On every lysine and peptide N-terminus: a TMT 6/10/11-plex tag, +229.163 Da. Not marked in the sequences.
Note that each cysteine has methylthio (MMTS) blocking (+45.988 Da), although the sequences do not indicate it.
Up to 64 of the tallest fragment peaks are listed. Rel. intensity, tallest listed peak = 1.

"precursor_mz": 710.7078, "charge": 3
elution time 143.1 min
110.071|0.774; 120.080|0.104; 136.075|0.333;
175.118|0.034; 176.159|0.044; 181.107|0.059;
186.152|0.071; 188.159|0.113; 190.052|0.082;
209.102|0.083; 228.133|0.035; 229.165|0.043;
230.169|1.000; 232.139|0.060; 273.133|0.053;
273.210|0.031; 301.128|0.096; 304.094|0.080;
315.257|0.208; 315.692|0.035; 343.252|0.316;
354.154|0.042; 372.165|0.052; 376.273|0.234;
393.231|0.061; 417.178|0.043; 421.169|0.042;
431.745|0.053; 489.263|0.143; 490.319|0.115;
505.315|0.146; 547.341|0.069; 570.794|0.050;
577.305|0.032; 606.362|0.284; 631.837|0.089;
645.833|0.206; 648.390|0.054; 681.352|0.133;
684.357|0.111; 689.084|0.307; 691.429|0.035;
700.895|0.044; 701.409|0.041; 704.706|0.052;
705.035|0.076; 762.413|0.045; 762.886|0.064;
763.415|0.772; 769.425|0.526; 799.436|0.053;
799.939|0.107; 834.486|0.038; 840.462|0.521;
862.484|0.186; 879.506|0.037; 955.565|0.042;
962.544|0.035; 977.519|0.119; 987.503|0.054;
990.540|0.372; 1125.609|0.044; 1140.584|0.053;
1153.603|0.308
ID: IFGTDVQYHAYTEK
Match confidence: almost certain
Modifications: only the fixed ones | Precursor mass error: -8.6 ppm | Intensity explained: 82% | Backbone bonds with an ion: 13 of 13 | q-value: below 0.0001 | Order not shown by the fragments: none
Annotated peaks: imm(H) at 110.071; imm(F) at 120.080; imm(Y) at 136.075; int HA-CO at 181.107; int HA at 209.102; int VQ at 228.133; whole tag at 230.169; int YH-CO at 273.133; int YH at 301.128; a1 at 315.257; b1 at 343.252; int YHA at 372.165; y1 at 376.273; int FGTD at 421.169; y6^2 at 489.263; b2 at 490.319; y2 at 505.315; b3 at 547.341; y7^2 at 570.794; y3 at 606.362; b9^2 at 645.833; b4 at 648.390; b10^2 at 681.352; y9^2 at 684.357; precursor-H2O^3 at 704.706; precursor-NH3^3 at 705.035; b11^2 at 762.886; b5 at 763.415; y4 at 769.425; a6 at 834.486; y5 at 840.462; b6 at 862.484; a7 at 962.544; y6 at 977.519; b7 at 990.540; a8 at 1125.609; y7 at 1140.584; b8 at 1153.603

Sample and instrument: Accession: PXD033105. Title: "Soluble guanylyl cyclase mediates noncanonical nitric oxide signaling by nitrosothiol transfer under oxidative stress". Species listed for the study: Mus musculus and Rattus norvegicus. Cleaved with trypsin. Acquisition was done on Q Exactive HF.